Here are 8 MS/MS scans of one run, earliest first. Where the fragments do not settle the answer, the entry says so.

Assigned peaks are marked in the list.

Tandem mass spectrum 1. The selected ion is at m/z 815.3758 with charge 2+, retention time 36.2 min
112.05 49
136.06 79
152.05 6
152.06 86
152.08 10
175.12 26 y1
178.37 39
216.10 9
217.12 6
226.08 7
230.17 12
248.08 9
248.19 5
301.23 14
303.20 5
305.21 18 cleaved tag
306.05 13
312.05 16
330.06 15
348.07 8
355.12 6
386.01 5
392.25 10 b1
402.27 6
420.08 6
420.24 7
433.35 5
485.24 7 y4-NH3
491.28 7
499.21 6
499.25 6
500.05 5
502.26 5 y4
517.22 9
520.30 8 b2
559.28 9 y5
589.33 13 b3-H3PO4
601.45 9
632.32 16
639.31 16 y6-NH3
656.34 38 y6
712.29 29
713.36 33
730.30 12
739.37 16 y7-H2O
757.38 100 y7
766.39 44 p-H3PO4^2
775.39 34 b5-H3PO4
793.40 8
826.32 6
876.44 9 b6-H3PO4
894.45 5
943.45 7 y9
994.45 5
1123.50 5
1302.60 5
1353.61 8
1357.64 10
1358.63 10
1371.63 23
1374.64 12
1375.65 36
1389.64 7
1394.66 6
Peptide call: [TMTpro]-SQS[Phospho]ADTPGPTER
Confidence: 98%

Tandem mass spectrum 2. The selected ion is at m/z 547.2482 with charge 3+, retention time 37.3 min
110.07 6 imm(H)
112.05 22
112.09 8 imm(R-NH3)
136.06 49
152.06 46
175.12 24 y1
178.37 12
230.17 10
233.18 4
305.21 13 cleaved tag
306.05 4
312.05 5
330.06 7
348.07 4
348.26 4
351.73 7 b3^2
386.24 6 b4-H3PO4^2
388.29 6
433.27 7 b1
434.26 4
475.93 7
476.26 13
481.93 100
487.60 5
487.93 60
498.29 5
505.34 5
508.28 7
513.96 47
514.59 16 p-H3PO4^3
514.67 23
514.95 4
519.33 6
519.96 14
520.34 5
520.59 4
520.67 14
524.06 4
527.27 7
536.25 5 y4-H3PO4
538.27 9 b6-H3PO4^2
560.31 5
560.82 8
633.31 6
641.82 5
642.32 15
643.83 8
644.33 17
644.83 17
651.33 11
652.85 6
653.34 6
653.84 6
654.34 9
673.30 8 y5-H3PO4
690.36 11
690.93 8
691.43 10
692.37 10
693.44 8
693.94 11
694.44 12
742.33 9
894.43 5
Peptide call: [TMTpro]-QLRS[Phospho]HS[Phospho]YER
Confidence: 90%

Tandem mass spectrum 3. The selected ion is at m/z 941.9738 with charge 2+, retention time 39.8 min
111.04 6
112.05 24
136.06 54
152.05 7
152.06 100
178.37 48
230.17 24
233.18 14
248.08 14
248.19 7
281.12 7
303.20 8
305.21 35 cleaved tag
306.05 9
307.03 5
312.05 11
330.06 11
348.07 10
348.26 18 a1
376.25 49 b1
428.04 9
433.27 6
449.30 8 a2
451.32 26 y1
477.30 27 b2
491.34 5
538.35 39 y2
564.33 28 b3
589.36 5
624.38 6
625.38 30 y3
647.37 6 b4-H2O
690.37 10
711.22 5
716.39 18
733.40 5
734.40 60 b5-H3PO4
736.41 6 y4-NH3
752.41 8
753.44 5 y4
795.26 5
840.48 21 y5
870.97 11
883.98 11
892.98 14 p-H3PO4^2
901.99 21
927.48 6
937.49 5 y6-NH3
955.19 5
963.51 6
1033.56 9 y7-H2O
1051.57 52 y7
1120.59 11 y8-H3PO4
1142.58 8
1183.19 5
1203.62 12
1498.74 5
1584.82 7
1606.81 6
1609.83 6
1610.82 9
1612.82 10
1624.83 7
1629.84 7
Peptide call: [TMTpro]-ATSTS[Phospho]PNSQSSK[TMTpro]
Confidence: 90%
Competing matches: [TMTpro]-ATST[Phospho]SPNSQSSK[TMTpro] (prob. 5%)

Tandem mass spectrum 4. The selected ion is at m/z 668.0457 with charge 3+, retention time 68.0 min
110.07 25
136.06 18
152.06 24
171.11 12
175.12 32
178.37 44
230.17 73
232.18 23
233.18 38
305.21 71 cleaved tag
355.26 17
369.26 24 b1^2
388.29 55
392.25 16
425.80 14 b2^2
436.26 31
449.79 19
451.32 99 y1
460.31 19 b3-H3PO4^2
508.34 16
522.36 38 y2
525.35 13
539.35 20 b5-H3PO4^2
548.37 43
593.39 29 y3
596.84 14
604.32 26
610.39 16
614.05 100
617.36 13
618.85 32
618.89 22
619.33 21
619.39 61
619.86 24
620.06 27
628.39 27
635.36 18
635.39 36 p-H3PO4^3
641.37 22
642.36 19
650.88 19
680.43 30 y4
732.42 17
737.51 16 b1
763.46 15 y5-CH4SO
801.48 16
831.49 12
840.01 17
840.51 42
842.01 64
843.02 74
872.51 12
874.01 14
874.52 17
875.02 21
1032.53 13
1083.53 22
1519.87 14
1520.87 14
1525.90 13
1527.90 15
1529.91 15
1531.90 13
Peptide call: [TMTpro]-K[TMTpro]LS[Phospho]SAM[Oxidation]SAAK[TMTpro]
Confidence: 95%
Competing matches: [TMTpro]-K[TMTpro]LSS[Phospho]AM[Oxidation]SAAK[TMTpro] (prob. 5%)

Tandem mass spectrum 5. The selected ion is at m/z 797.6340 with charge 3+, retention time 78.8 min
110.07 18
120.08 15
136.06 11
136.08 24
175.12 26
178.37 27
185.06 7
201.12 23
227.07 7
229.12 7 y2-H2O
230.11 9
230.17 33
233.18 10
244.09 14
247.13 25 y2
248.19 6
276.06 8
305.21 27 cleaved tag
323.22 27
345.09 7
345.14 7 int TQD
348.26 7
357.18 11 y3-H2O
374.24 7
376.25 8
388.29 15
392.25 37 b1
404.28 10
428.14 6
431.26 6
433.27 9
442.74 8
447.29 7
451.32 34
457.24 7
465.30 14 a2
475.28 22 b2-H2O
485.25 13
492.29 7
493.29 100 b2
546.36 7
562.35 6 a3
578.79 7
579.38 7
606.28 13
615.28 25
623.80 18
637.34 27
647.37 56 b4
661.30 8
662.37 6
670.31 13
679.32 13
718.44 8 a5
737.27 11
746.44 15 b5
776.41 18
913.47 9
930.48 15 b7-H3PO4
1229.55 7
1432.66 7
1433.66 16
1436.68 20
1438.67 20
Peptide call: [TMTpro]-STPGVS[Phospho]DDS[Phospho]DQC[Carbamidomethyl]DSTQDI
Confidence: 40%
Competing matches: [TMTpro]-STPGVS[Phospho]DDSDQC[Carbamidomethyl]DS[Phospho]TQDI (prob. 30%); [TMTpro]-STPGVSDDS[Phospho]DQC[Carbamidomethyl]DS[Phospho]TQDI (prob. 10%); [TMTpro]-STPGVS[Phospho]DDSDQC[Carbamidomethyl]DST[Phospho]QDI (prob. 10%); other (prob. 10%)

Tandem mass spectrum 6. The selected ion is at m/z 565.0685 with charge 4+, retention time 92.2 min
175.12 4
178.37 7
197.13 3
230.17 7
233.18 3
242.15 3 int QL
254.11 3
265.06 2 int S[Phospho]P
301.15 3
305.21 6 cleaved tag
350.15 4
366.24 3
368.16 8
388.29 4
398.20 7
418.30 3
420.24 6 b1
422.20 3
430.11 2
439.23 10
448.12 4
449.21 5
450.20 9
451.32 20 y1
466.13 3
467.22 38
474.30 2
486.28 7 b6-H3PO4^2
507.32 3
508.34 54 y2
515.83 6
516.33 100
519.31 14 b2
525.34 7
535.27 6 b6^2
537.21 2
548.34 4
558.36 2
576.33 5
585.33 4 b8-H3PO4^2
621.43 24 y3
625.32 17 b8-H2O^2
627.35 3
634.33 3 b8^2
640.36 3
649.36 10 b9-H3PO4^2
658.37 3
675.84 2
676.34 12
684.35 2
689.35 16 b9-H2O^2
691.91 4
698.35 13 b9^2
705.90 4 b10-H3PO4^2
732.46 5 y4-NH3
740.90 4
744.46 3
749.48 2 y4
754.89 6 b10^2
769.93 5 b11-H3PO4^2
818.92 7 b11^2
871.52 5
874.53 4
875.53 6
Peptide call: [TMTpro]-DVINRS[Phospho]PTQLQLGK[TMTpro]
Confidence: 99%

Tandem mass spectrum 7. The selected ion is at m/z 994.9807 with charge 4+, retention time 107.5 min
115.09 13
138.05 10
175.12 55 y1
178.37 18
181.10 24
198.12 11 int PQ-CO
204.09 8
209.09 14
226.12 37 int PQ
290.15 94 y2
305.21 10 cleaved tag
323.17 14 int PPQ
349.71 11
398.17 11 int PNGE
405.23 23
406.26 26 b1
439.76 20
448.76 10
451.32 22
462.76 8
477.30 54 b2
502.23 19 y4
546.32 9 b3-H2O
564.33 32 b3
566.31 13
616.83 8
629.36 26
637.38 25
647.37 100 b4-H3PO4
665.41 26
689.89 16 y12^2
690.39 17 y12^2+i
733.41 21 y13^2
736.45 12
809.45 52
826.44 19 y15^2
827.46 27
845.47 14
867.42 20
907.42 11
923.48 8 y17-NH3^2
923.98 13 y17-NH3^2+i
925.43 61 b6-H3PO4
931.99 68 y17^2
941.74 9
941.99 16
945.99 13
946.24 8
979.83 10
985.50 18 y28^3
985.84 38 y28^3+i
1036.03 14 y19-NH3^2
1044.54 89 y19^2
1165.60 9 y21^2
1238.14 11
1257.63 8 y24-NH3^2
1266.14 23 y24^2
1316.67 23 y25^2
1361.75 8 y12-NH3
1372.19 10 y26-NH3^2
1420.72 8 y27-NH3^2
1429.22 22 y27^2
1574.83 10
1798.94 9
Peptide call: [TMTpro]-TAST[Phospho]PT[Phospho]PPQTGGSLEPQPNGESPQVAVIIRPDDR
Confidence: 80%
Competing matches: [TMTpro]-TAST[Phospho]PTPPQT[Phospho]GGSLEPQPNGESPQVAVIIRPDDR (prob. 10%)

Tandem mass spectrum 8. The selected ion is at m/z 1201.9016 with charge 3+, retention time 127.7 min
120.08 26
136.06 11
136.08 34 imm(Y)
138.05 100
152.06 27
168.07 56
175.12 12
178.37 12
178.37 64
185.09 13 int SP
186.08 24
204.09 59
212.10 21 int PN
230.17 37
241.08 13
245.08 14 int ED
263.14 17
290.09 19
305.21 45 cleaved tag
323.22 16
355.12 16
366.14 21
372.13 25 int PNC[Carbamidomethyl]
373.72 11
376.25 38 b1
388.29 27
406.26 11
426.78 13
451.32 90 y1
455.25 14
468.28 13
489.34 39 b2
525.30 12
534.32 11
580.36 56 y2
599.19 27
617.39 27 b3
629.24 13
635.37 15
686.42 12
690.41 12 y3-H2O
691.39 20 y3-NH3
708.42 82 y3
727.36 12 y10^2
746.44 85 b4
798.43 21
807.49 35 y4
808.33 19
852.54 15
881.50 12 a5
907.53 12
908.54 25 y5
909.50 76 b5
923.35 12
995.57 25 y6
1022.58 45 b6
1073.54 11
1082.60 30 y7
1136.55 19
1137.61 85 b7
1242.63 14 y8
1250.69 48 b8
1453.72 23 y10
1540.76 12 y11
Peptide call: [TMTpro]-AIQEYIDLSS[Phospho]DTEDVSPNC[Carbamidomethyl]SSTVQEK[TMTpro]
Confidence: 45%
Competing matches: [TMTpro]-AIQEYIDLS[Phospho]SDTEDVSPNC[Carbamidomethyl]SSTVQEK[TMTpro] (prob. 25%); [TMTpro]-AIQEYIDLSSDT[Phospho]EDVSPNC[Carbamidomethyl]SSTVQEK[TMTpro] (prob. 20%); [TMTpro]-AIQEYIDLSSDTEDVS[Phospho]PNC[Carbamidomethyl]SSTVQEK[TMTpro] (prob. 15%)

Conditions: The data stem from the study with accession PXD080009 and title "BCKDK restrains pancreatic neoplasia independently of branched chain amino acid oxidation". The sample was prepared from Mus musculus. Sample conditions: material: pancreas tissue; extract: phosphopeptide enrichment (Fe-NTA). Protein cleavage by trypsin. Spectra were acquired by HCD fragmentation; the instrument was Orbitrap Fusion Lumos.